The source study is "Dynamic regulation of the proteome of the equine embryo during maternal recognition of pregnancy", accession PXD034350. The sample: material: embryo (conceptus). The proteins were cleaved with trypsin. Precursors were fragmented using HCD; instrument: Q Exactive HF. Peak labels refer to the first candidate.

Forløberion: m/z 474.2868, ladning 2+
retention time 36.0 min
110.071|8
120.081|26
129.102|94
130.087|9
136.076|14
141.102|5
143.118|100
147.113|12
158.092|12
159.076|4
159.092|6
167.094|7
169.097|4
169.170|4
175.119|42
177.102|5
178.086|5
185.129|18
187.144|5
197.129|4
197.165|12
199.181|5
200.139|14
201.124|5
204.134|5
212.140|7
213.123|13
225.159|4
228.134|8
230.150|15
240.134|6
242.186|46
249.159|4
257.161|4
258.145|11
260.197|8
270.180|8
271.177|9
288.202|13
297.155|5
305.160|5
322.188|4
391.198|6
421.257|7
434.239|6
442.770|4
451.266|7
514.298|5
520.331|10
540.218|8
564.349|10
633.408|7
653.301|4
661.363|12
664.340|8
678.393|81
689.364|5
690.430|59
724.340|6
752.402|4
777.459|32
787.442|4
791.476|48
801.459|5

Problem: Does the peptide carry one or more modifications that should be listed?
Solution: Yes (carbamidomethylation on the N-terminus).

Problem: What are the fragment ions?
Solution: 175.119 y(1), 288.202 y(2), 451.266 y(3), 564.349 y(4), 678.393 y(5), 777.459 y(6), 270.180 b(2), 158.092 y(1)-NH3, 271.177 y(2)-NH3, 434.239 y(3)-NH3, 661.363 y(5)-NH3, 143.118 a(1), 242.186 a(2), 200.139 int NL-CO, 228.134 int NL, 391.198 int NLY, 136.076 immonium Y

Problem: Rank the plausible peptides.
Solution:
1. [Carbamidomethyl]-LVNLYLR (strong, 85%)

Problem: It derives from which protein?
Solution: Ferritin light chain (FTL, P02791), residues 20 to 26; it is shared, with other genes numbering 1.

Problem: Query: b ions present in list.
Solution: b2.

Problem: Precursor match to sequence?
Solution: Since the calculated m/z is 474.2873, the error works out to -1.0 ppm.